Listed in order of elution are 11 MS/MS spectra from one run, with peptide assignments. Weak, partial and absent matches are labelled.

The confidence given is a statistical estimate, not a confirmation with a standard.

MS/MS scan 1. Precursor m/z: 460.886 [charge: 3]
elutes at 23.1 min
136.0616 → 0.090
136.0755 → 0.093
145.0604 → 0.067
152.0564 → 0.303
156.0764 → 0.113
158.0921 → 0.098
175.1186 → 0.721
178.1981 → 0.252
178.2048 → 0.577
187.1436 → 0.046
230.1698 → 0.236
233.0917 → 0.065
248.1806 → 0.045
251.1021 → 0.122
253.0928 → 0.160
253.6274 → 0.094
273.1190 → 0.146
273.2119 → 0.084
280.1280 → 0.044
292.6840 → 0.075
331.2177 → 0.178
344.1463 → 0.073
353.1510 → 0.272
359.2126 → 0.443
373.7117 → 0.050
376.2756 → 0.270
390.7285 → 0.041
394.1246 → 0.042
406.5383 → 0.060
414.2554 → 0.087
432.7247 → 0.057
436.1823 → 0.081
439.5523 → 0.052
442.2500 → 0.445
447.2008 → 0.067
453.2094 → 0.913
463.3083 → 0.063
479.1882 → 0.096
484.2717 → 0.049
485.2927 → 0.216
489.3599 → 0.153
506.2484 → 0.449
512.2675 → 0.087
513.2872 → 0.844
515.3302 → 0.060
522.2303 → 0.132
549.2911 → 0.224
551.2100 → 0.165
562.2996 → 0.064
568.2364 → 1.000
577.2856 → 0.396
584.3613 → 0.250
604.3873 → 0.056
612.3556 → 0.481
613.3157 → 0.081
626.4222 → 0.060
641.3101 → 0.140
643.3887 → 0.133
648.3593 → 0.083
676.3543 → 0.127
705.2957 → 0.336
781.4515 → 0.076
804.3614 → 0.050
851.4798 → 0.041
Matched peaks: {"175.12": "y1+ +R", "453.21": "y3+ +YD", "568.24": "y4+ +N[Deamidated]", "705.30": "y5+ +H", "353.15": "y5++", "804.36": "y6+ +V", "359.21": "b1+ +[TMT6plex]-E", "506.25": "b2+ +M[Oxidation]", "577.29": "b3+ +A", "676.35": "b4+ +V", "158.09": "y1-NH3+", "273.12": "y2-NH3+", "436.18": "y3-NH3+", "551.21": "y4-NH3+", "344.15": "y5-H2O++", "442.25": "b2-CH4SO+", "513.29": "b3-CH4SO+", "612.36": "b4-CH4SO+", "331.22": "a1+", "549.29": "a3+", "648.36": "a4+", "439.55": "precursor-CH4SO+++", "253.09": "internal HN[Deamidated]", "394.12": "internal N[Deamidated]YD", "136.08": "imm(Y)", "230.17": "tag ion"}
Likeliest peptide: [TMT6plex]-EM[Oxidation]AVHN[Deamidated]YDR, very strong, 99%
Mods: a TMT 6/10/11-plex tag on the N-terminus, oxidation on M2 and deamidation on N6 | Organism: Mus musculus | Stretches of unproven order: Y7-D8

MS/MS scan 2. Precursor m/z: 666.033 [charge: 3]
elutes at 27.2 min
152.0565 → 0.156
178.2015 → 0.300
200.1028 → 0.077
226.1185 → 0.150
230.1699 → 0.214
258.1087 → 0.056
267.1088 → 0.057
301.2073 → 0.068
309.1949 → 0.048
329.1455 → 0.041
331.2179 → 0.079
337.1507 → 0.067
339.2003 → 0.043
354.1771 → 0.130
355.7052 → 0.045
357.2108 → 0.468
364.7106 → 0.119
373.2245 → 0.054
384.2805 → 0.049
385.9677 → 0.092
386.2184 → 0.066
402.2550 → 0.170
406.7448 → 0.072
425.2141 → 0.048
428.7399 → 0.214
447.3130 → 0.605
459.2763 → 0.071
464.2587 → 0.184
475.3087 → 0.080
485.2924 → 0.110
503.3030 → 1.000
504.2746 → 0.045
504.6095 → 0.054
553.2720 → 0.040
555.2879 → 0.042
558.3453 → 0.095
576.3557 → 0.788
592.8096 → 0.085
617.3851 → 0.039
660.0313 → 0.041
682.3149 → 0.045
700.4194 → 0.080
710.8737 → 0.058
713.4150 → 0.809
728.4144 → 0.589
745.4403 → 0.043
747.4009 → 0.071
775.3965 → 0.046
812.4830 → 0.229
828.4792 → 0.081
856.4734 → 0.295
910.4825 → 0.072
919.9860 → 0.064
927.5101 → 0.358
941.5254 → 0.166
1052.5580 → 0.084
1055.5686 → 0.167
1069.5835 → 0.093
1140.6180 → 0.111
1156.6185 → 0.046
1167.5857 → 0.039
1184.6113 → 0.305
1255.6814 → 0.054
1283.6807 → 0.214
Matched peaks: no ion series assigned
Likeliest peptide: unidentified

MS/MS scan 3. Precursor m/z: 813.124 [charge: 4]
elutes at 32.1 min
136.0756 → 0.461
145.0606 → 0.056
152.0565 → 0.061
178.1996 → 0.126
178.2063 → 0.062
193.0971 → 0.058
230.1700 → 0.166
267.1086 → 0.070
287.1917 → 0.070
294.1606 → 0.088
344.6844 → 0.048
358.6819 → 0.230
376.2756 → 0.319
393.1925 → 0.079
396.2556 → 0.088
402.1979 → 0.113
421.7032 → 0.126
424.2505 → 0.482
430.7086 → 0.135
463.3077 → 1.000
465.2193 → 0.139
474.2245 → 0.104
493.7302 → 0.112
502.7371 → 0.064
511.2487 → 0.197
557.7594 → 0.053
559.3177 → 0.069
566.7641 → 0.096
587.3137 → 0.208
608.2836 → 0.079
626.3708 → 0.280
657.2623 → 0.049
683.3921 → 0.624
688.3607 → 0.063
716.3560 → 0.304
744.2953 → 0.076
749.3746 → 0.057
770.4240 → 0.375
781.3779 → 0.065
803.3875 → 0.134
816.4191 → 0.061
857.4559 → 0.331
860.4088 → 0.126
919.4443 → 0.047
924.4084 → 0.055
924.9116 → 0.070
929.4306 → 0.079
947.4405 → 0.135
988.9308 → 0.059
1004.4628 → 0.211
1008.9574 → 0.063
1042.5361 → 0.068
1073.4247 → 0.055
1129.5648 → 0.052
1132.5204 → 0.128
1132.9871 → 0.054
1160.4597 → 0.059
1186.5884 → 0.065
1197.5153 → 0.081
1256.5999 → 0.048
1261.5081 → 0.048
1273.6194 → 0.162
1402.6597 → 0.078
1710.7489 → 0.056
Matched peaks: {"376.28": "y1+ +K[TMT6plex]", "463.31": "y2+ +S", "626.37": "y3+ +Y", "683.39": "y4+ +G", "770.42": "y5+ +S", "857.46": "y6+ +S", "1042.54": "y8+ +GQ", "1129.56": "y9+ +S", "1186.59": "y10+ +G", "1273.62": "y11+ +S", "1402.66": "y12+ +E", "1008.96": "y18++", "287.19": "b1+ +[TMT6plex]-G", "424.25": "b2+ +H", "587.31": "b3+ +Y", "294.16": "b3++", "716.36": "b4+ +E", "358.68": "b4++", "803.39": "b5+ +S", "402.20": "b5++", "860.41": "b6+ +G", "430.71": "b6++", "947.44": "b7+ +S", "474.22": "b7++", "1004.46": "b8+ +G", "502.74": "b8++", "1132.52": "b9+ +Q", "566.76": "b9++", "1710.75": "b15+", "924.41": "b16++ +H", "988.93": "b17++ +E", "1132.99": "b21++", "1256.60": "y11-NH3+", "393.19": "b5-H2O++", "421.70": "b6-H2O++", "929.43": "b7-H2O+", "465.22": "b7-H2O++", "493.73": "b8-H2O++", "557.76": "b9-H2O++", "608.28": "b10-H2O++", "396.26": "a2+", "559.32": "a3+", "688.36": "a4+", "919.44": "a7+", "145.06": "internal SG", "267.11": "internal Q[Deamidated]H", "136.08": "imm(Y)", "230.17": "tag ion", "924.91": "b16++ isotope"}
Likeliest peptide: [TMT6plex]-GHYESGSGQTSGFGQ[Deamidated]HESGSGQSSGYSK[TMT6plex], strong, 90%
Mods: a TMT 6/10/11-plex tag on the N-terminus, deamidation on Q15 and a TMT 6/10/11-plex tag on K28 | Organism: Homo sapiens | Stretches of unproven order: S11-Q15

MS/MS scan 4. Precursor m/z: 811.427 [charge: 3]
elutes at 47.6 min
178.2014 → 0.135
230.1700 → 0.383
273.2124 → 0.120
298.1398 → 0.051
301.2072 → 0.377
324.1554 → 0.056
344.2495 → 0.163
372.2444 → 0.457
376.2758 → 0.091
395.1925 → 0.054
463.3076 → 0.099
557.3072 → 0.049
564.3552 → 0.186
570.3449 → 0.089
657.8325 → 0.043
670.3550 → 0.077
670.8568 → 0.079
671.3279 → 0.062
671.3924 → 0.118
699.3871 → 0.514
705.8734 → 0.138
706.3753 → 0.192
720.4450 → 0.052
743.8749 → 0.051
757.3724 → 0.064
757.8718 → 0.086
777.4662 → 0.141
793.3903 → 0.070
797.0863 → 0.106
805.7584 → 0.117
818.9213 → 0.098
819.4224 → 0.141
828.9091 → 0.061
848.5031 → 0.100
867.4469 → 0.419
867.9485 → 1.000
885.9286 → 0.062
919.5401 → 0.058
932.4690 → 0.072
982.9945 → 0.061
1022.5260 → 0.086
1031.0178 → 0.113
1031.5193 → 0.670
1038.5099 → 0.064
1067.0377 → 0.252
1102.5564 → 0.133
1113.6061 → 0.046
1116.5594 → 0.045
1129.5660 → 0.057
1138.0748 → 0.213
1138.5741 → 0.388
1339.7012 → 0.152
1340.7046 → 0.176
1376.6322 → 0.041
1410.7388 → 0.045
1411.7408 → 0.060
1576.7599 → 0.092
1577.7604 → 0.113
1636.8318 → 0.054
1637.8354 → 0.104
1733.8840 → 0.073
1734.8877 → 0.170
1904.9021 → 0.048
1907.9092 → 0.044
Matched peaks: no ion series assigned
Likeliest peptide: not identified

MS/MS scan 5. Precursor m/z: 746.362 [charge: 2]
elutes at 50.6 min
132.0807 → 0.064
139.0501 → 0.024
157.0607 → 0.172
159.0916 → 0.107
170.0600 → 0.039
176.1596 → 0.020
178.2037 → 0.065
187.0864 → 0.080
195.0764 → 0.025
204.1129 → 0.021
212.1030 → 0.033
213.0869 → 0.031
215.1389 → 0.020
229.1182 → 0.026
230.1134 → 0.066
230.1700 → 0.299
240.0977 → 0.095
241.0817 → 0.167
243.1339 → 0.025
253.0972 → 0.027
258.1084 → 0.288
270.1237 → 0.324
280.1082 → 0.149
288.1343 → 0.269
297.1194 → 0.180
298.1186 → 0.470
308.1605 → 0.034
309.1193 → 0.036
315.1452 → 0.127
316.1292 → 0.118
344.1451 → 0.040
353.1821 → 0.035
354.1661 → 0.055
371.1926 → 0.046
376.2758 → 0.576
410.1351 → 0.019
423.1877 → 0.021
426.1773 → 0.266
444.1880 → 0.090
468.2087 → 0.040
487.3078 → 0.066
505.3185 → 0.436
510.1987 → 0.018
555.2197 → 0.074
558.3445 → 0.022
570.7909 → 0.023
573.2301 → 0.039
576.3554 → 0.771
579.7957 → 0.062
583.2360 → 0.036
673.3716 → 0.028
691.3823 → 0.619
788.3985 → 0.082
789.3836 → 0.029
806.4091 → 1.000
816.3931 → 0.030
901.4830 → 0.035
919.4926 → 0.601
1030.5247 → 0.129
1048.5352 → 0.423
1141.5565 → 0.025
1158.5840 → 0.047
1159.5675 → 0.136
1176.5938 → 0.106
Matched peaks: {"376.28": "y1+ +K[TMT6plex]", "505.32": "y2+ +E", "576.36": "y3+ +A", "691.38": "y4+ +D", "806.41": "y5+ +D", "919.49": "y6+ +L", "1048.54": "y7+ +E", "1176.59": "y8+ +Q", "316.13": "b2+ +EW", "444.19": "b3+ +Q", "573.23": "b4+ +E", "487.31": "y2-H2O+", "558.34": "y3-H2O+", "673.37": "y4-H2O+", "788.40": "y5-H2O+", "789.38": "y5-NH3+", "901.48": "y6-H2O+", "1030.52": "y7-H2O+", "1158.58": "y8-H2O+", "1159.57": "y8-NH3+", "579.80": "y8-H2O++", "298.12": "b2-H2O+", "426.18": "b3-H2O+", "555.22": "b4-H2O+", "288.13": "a2+", "215.14": "internal EL-CO", "229.12": "internal LD", "230.11": "internal QE-CO", "240.10": "internal QE-H2O", "243.13": "internal EL", "258.11": "internal QE", "315.15": "internal WQ", "344.15": "internal LDD", "353.18": "internal QEL-H2O", "371.19": "internal QEL", "159.09": "imm(W)", "230.17": "tag ion"}
Likeliest peptide: EWQELDDAEK[TMT6plex], very strong, 99%
Mods: a TMT 6/10/11-plex tag on K10 | Organism: Mus musculus | Stretches of unproven order: E1-W2

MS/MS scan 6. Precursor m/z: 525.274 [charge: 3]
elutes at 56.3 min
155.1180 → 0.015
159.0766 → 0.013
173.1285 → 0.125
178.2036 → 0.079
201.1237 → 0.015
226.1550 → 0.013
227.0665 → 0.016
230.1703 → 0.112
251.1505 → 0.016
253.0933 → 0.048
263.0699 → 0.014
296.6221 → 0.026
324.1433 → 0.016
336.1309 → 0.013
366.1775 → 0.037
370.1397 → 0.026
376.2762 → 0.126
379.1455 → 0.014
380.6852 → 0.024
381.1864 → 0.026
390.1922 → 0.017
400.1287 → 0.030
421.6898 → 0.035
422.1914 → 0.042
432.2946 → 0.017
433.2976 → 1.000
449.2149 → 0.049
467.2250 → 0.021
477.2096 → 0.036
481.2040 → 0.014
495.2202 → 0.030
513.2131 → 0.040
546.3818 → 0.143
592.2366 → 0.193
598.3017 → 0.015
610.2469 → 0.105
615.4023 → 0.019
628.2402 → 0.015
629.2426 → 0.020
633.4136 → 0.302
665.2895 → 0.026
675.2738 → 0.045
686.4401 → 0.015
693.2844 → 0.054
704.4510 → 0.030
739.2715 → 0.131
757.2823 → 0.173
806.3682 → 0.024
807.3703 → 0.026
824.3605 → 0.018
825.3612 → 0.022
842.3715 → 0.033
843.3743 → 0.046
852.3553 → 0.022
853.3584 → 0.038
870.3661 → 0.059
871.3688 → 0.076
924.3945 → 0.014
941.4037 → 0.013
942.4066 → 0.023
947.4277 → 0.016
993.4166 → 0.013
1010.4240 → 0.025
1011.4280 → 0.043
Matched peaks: {"376.28": "y1+ +K[TMT6plex]", "433.30": "y2+ +G", "546.38": "y3+ +L", "633.41": "y4+ +S", "704.45": "y5+ +A", "495.22": "b4+", "610.25": "b5+ +D", "757.28": "b6+ +M[Oxidation]", "379.15": "b6++", "870.37": "b7+ +L", "941.40": "b8+ +A", "615.40": "y4-H2O+", "686.44": "y5-H2O+", "227.07": "b2-H2O+", "477.21": "b4-H2O+", "592.24": "b5-H2O+", "296.62": "b5-H2O++", "693.28": "b6-CH4SO+", "739.27": "b6-H2O+", "370.14": "b6-H2O++", "806.37": "b7-CH4SO+", "852.36": "b7-H2O+", "1010.42": "b9-H2O+", "467.23": "a4+", "842.37": "a7+", "159.08": "internal AS", "173.13": "internal SL-CO", "201.12": "internal SL", "251.15": "internal LH", "253.09": "internal HD", "263.07": "internal DM[Oxidation]", "366.18": "internal DLH", "400.13": "internal HDM[Oxidation]", "481.20": "internal DLHD", "513.21": "internal LHDM[Oxidation]", "230.17": "tag ion"}
Likeliest peptide: EDLHDM[Oxidation]LASLGK[TMT6plex], very strong, 99%
Mods: oxidation on M6 and a TMT 6/10/11-plex tag on K12 | Stretches of unproven order: E1-H4

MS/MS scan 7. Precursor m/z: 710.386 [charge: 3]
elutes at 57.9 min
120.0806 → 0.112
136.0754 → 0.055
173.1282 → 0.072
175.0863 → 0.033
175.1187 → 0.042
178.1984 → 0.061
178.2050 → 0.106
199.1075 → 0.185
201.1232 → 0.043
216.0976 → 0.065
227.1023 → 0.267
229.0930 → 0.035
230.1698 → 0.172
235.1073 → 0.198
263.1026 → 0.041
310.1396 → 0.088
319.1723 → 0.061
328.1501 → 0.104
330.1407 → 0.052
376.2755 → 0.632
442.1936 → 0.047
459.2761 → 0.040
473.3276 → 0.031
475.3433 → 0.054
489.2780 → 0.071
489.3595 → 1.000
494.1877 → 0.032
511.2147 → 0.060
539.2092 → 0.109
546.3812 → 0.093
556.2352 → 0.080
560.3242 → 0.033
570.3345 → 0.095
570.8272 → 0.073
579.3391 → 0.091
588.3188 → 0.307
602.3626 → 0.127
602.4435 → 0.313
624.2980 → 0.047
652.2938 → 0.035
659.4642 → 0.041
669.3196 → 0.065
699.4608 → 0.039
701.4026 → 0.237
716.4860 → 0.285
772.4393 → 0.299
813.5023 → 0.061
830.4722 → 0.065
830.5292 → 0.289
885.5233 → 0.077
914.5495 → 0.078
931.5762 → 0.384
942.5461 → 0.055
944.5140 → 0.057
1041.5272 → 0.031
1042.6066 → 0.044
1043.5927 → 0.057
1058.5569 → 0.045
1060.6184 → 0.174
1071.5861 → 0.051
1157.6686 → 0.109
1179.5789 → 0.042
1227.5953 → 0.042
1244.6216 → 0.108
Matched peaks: {"175.12": "y1+ +R", "319.17": "y3+ +SG", "489.28": "y4+ +K[Acetyl]", "602.36": "y5+ +L", "830.47": "y7+ +EV", "944.51": "y8+ +N", "1058.56": "y9+ +N", "1244.62": "y11+ +GE", "459.28": "b3+ +[TMT6plex]-ASA", "588.32": "b4+ +E", "701.40": "b5+ +L", "772.44": "b6+ +A", "885.52": "b7+ +L", "942.55": "b8+ +G", "1071.59": "b9+ +E", "1041.53": "y9-NH3+", "1227.60": "y11-NH3+", "560.32": "a4+", "914.55": "a8+", "1043.59": "a9+", "230.17": "tag ion"}
Likeliest peptide: [TMT6plex]-ASAELALGENNEVLK[Acetyl]SGR, strong, 90%
Mods: a TMT 6/10/11-plex tag on the N-terminus and acetylation on K15 | Organism: Mus musculus | Stretches of unproven order: A1-A3, E12-V13, S16-G17

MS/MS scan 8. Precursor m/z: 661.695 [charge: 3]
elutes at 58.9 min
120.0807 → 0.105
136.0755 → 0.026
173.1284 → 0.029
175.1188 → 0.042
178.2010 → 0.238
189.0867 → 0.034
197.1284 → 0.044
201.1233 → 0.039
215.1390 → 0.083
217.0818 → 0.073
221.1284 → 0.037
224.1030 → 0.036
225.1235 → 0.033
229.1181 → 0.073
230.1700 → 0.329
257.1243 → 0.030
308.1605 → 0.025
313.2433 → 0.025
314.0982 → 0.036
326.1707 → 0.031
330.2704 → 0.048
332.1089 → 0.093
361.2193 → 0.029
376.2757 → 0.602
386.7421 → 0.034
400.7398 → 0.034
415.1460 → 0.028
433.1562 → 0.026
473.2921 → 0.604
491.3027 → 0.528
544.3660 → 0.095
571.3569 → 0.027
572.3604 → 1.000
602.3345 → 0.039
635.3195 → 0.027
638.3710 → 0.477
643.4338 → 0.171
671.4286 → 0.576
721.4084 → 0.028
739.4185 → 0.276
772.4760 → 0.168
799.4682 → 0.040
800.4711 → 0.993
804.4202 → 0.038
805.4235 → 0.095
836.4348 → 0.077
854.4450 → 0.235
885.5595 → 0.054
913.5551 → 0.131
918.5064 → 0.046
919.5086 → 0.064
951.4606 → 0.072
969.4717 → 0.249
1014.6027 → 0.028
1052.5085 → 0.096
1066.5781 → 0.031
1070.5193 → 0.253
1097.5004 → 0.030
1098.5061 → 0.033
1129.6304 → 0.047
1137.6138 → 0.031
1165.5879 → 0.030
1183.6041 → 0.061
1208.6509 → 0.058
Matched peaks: {"376.28": "y1+ +K[TMT6plex]", "491.30": "y2+ +D", "638.37": "y3+ +F", "739.42": "y4+ +T", "854.45": "y5+ +D", "969.47": "y6+ +D", "1070.52": "y7+ +T", "1183.60": "y8+ +L", "473.29": "b2+ +K[TMT6plex]D", "572.36": "b3+ +V", "671.43": "b4+ +V", "800.47": "b5+ +E", "400.74": "b5++", "913.56": "b6+ +L", "1014.60": "b7+ +T", "1129.63": "b8+ +D", "721.41": "y4-H2O+", "836.43": "y5-H2O+", "951.46": "y6-H2O+", "1052.51": "y7-H2O+", "1165.59": "y8-H2O+", "330.27": "a1+", "544.37": "a3+", "643.43": "a4+", "772.48": "a5+", "885.56": "a6+", "189.09": "internal TD-CO", "197.13": "internal LT-H2O", "201.12": "internal VE-CO", "215.14": "internal LT", "217.08": "internal TD", "229.12": "internal VE", "314.10": "internal TDD-H2O", "332.11": "internal TDD", "433.16": "internal TDDT", "120.08": "imm(F)", "230.17": "tag ion"}
Likeliest peptide: K[TMT6plex]DVVELTDDTFDK[TMT6plex], very strong, 98%
Mods: a TMT 6/10/11-plex tag on K1 and a TMT 6/10/11-plex tag on K13 | Organism: Mus musculus | Stretches of unproven order: K1-D2

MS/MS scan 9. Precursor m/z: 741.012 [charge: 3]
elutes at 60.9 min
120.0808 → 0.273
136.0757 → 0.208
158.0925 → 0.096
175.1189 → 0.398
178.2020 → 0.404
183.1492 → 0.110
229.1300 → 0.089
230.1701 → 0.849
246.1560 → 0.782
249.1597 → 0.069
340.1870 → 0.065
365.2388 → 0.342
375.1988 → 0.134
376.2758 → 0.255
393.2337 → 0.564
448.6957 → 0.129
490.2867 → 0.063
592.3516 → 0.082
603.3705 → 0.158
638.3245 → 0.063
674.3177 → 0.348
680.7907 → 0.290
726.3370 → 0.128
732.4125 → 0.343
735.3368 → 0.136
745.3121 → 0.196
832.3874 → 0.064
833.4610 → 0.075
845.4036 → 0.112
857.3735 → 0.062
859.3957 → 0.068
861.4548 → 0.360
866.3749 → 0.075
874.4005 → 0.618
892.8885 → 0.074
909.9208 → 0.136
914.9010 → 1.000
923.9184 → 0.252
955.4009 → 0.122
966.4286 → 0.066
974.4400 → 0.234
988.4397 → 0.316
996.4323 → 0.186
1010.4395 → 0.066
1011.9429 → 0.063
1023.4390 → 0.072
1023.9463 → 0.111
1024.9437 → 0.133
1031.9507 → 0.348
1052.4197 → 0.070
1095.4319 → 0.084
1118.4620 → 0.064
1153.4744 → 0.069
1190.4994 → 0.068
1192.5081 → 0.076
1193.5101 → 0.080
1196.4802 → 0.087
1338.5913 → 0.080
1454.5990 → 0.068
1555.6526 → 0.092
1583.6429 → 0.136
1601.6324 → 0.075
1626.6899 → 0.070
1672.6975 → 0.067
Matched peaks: {"175.12": "y1+ +R", "246.16": "y2+ +A", "375.20": "y3+ +E", "874.40": "y7+", "680.79": "y11++", "745.31": "y12++ +E", "866.37": "y14++ +LE", "914.90": "y15++ +P", "393.23": "b1+ +[TMT6plex]-Y", "490.29": "b2+ +P", "603.37": "b3+ +L", "732.41": "b4+ +E", "861.45": "b5+ +E", "158.09": "y1-NH3+", "229.13": "y2-NH3+", "857.37": "y7-NH3+", "1095.43": "y9-NH3+", "1196.48": "y10-NH3+", "1601.63": "y13-NH3+", "365.24": "a1+", "833.46": "a5+", "735.34": "precursor-NH3+++", "340.19": "internal PLE", "120.08": "imm(F)", "136.08": "imm(Y)", "230.17": "tag ion"}
Likeliest peptide: [TMT6plex]-YPLEEFTTDNQQEEAR with a sodium ion in place of a proton (+21.982 Da) (unlocalised), strong, 90%
Organism: Mus musculus

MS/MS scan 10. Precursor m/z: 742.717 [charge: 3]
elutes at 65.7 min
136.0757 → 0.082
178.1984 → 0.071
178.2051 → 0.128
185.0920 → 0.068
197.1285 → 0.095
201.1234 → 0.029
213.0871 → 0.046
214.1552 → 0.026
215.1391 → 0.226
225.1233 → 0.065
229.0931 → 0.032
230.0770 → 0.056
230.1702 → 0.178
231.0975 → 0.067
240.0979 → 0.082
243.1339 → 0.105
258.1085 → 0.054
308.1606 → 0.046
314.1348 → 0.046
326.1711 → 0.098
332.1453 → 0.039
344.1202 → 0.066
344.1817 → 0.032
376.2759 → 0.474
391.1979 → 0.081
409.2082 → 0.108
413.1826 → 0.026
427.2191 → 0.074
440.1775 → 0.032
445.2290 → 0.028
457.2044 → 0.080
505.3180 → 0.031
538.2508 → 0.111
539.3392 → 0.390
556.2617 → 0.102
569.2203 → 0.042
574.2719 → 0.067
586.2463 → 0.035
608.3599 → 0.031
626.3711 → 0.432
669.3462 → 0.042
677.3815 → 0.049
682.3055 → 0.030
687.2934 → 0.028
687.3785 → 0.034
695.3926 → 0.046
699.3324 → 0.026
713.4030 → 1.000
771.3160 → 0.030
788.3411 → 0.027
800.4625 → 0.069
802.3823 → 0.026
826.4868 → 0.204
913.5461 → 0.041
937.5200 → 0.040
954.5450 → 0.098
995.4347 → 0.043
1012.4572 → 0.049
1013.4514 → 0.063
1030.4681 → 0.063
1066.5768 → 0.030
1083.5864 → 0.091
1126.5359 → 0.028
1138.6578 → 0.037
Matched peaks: {"376.28": "y1+ +K[TMT6plex]", "539.34": "y2+ +Y", "626.37": "y3+ +S", "713.40": "y4+ +S", "826.49": "y5+ +I", "954.55": "y6+ +Q", "1083.59": "y7+ +E", "243.13": "b2+ +EL", "344.18": "b3+ +T", "445.23": "b4+ +T", "574.27": "b5+ +E", "802.38": "b7+ +ID", "1030.47": "b9+ +NN", "608.36": "y3-H2O+", "695.39": "y4-H2O+", "937.52": "y6-NH3+", "225.12": "b2-H2O+", "326.17": "b3-H2O+", "427.22": "b4-H2O+", "556.26": "b5-H2O+", "669.35": "b6-H2O+", "1012.46": "b9-H2O+", "1013.45": "b9-NH3+", "1126.54": "b10-NH3+", "215.14": "a2+", "201.12": "internal IS", "213.09": "internal TE-H2O", "229.09": "internal NN", "230.08": "internal DN", "231.10": "internal TE", "240.10": "internal EQ-H2O", "258.11": "internal EQ", "314.13": "internal TTE-H2O", "332.15": "internal TTE", "344.12": "internal DNN", "457.20": "internal IDNN", "136.08": "imm(Y)", "230.17": "tag ion"}
Likeliest peptide: ELTTEIDNNIEQISSYK[TMT6plex], very strong, 99%
Mods: a TMT 6/10/11-plex tag on K17 | Organism: Homo sapiens | Stretches of unproven order: E1-L2, I6-D7

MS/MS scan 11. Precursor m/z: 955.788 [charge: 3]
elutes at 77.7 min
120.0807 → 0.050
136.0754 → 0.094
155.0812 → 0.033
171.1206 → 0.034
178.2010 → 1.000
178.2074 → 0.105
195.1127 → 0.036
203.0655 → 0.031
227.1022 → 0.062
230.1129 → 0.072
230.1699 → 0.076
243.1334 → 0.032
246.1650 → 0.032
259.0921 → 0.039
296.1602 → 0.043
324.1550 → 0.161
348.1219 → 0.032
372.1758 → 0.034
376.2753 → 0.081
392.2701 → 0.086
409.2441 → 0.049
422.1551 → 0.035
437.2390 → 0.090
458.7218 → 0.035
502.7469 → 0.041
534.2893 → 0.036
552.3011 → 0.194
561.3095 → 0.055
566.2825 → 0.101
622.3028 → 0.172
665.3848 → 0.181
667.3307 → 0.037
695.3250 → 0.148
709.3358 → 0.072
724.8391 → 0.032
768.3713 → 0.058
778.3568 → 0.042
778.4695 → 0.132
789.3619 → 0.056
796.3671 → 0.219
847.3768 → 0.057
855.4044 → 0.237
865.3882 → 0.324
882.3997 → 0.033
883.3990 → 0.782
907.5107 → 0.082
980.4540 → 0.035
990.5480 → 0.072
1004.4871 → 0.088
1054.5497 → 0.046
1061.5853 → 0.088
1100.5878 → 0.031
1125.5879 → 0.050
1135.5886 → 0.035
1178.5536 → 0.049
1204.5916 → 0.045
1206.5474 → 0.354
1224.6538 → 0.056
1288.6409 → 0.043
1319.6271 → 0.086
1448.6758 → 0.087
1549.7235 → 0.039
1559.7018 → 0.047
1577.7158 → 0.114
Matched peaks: {"376.28": "y1+ +K[TMT6plex]", "1054.55": "y6+", "1125.59": "y7+ +A", "1288.64": "y8+ +Y", "622.30": "b4+", "709.34": "b5+ +S", "796.37": "b6+ +S", "883.40": "b7+ +S", "980.45": "b8+ +P", "1206.55": "b10+ +PE", "1319.63": "b11+ +I", "1448.68": "b12+ +E", "1577.72": "b13+ +E", "778.36": "b6-H2O+", "865.39": "b7-H2O+", "1559.70": "b13-H2O+", "768.37": "a6+", "855.40": "a7+", "1178.55": "a10+", "1549.72": "a13+", "324.16": "internal PPE", "372.18": "internal EIE", "422.16": "internal EEY", "437.24": "internal PPEI", "566.28": "internal PPEIE", "695.33": "internal PPEIEE", "136.08": "imm(Y)", "230.17": "tag ion"}
Likeliest peptide: [TMT6plex]-GYGDSSSPPEIEEYAM[Dioxidation]ELLC[Carbamidomethyl]K[TMT6plex], strong, 85%
Mods: a TMT 6/10/11-plex tag on the N-terminus, dioxidation on M16, carbamidomethylation on C20 and a TMT 6/10/11-plex tag on K21 | Organism: Mus musculus | Stretches of unproven order: G1-D4, P9-E10, M16-C20

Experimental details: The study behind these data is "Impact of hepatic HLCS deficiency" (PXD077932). organism=Mus musculus. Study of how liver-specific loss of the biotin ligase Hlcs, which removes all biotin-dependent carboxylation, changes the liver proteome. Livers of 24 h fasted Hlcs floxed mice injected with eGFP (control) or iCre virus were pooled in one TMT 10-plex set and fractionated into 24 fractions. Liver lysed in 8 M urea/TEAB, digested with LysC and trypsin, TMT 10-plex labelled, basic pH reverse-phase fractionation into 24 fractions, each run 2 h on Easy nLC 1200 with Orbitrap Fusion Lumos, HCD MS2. The sample: run type: fraction series; material: liver; genotype: Hlcs floxed; time: 24 h fasted; tmt mix: eGFP-injected control and iCre-injected Hlcs liver knockout; fraction: 19. enzyme=trypsin. The mass spectrometer used was Orbitrap Fusion Lumos, with HCD as the fragmentation method.